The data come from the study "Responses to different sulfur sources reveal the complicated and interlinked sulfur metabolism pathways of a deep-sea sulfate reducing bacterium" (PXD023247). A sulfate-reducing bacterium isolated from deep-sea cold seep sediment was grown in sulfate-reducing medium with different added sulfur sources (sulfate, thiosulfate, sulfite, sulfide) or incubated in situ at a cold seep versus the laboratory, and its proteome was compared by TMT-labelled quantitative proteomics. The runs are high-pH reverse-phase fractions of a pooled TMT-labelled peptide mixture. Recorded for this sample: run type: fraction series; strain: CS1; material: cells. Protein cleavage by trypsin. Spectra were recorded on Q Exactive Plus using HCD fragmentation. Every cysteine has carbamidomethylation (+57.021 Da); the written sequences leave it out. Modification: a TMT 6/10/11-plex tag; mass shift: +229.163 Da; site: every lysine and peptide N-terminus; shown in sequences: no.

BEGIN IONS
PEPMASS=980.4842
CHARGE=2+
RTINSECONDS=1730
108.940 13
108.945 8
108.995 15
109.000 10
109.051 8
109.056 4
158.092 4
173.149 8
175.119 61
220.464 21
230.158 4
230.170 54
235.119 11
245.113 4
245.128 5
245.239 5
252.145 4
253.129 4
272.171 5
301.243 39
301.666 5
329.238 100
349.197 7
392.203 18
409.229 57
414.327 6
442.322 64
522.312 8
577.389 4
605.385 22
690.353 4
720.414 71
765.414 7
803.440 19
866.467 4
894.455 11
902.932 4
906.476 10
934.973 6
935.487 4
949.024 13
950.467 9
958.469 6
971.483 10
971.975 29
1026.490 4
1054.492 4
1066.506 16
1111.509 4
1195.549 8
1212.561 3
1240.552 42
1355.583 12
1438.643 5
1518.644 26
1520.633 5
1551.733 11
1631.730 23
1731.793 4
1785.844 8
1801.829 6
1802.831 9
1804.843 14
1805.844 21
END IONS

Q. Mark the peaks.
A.
158.092 → y1-NH3
175.119 → y1
230.170 → intact tag
235.119 → internal-PH
301.243 → a1
329.238 → b1
392.203 → y3-NH3
409.229 → y3
414.327 → a2
442.322 → b2
522.312 → y4
577.389 → a3
605.385 → b3
720.414 → y6
765.414 → b4
866.467 → a5
894.455 → b5
906.476 → y8
971.483 → precursor-H2O++
971.975 → precursor-NH3++
1026.490 → a6
1054.492 → b6
1066.506 → y9
1111.509 → b7
1195.549 → y10
1212.561 → a8
1240.552 → b8
1355.583 → y11
1438.643 → b10
1518.644 → y12
1551.733 → b11
1631.730 → y13
1785.844 → b13

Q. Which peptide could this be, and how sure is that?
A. VIYCECGEPTLPHR, 99%

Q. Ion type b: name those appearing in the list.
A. b1, b2, b3, b4, b5, b6, b7, b8, b10, b11 and b13.

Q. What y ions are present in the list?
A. y1, y3, y4, y6, y8, y9, y10, y11, y12 and y13.